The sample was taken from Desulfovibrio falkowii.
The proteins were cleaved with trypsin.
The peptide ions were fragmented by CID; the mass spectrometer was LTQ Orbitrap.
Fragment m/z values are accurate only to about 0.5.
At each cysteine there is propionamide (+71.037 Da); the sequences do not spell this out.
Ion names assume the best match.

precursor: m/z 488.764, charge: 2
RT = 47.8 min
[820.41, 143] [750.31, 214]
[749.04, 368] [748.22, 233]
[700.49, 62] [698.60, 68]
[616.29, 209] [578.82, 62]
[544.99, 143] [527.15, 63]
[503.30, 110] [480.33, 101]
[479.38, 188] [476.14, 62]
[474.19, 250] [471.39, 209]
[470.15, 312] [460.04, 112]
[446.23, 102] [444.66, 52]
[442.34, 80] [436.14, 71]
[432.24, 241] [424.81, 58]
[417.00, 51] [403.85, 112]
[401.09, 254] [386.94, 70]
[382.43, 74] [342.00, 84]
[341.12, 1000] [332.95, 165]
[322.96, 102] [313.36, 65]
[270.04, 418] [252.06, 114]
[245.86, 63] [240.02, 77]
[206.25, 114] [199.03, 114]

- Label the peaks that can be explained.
  y6++ = 252.06, y8++ = 382.43, y5 = 432.24, a5 = 446.23, b5 = 474.19, y6 = 503.30, b6-H2O = 527.15, y7 = 616.29, y9 = 820.41

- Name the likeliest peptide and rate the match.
  GVGFLAGNGGK (0.99)